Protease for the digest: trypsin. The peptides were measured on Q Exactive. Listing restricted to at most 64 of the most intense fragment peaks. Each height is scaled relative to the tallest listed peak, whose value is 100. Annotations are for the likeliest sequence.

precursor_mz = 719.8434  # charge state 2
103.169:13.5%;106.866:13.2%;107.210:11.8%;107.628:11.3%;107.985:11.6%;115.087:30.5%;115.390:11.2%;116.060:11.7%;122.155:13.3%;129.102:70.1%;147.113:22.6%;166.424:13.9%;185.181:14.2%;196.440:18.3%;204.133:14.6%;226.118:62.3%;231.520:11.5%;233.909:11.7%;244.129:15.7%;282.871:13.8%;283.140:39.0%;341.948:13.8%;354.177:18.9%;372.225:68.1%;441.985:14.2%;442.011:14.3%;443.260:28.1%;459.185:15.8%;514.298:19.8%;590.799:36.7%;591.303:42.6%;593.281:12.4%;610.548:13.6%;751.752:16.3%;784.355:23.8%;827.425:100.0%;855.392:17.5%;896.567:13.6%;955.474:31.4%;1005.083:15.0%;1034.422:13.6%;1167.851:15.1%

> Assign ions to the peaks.
147.113 y1+ +K | 204.133 y2+ +G | 372.225 y4+ +PA | 443.260 y5+ +A | 514.298 y6+ +A | 827.425 y9+ +PES | 955.474 y11+ +GA | 590.799 y13++ +PQ | 129.102 y1-H2O+ | 226.118 int GAP | 283.140 int PQG | 354.177 int PQGA | 591.303 y13++ 13C

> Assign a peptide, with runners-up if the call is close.
#1 EEPQGAPESAAPAGK | secure, 99%

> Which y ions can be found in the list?
y1, y2, y4, y5, y6, y9, y11 and y13.

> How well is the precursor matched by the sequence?
Calculated m/z 719.8441 implies an error of -0.9 ppm.